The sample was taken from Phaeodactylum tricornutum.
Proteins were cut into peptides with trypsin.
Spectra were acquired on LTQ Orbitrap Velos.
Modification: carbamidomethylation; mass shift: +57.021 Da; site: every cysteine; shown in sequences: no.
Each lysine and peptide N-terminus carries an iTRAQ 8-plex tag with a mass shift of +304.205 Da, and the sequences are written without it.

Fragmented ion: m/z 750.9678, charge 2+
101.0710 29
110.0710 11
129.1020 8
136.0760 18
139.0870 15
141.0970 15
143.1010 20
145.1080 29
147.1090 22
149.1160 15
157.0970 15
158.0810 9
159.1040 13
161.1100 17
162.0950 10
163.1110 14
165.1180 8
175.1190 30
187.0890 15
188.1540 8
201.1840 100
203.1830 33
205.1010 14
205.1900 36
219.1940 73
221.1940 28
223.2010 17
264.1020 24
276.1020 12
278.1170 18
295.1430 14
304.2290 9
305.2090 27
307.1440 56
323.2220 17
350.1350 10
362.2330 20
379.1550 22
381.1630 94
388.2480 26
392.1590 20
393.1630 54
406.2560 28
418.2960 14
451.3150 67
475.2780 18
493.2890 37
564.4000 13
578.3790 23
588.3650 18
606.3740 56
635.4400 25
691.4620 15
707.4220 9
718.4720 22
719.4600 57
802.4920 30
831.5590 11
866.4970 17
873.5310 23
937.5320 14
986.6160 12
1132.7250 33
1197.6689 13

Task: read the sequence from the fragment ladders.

Precursor: m/z 750.9678; charge: 2+; neutral mass: 1499.921 Da.

y ladder, read from the C-terminal end, beginning with water plus a proton (19.018):
y1 451.3150: +432.2972 = K(+304.21)
y2 564.4000: +113.0850 = L/I
y3 635.4400: +71.0400 = A
Subtract the last y ion from the whole peptide (MH+): 865.49 = unidentified residues

Starting from a proton (1.007), the b series reads from the N-terminus:
b1 406.2560: +405.2487 = T with the terminal +304.21
b2 493.2890: +87.0330 = S
b3 606.3740: +113.0850 = L/I
b4 719.4600: +113.0860 = L/I
b5 866.4970: +147.0370 = M(+15.99)
b6 937.5320: +71.0350 = A
Last b -> MH+ - H2O (whole peptide): 545.39 = a gap consistent with K(+304.21) + L/I

Assigned peptide TSLLM(+15.99)AIK, theoretical mass 1499.921 Da. Telling L from I takes more than these masses.

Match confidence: high
Peak assignments: {"y1": 451.3150, "y2": 564.4000, "y3": 635.4400, "b1": 406.2560, "b2": 493.2890, "b3": 606.3740, "b4": 719.4600, "b5": 866.4970, "b6": 937.5320, "y4-64": 718.4720, "y5-64": 831.5590, "b2-18": 475.2780, "b3-18": 588.3650, "b5-64": 802.4920, "b6-64": 873.5310, "b7-64": 986.6160, "a3": 578.3790, "a4": 691.4620, "tag ion": 305.2090}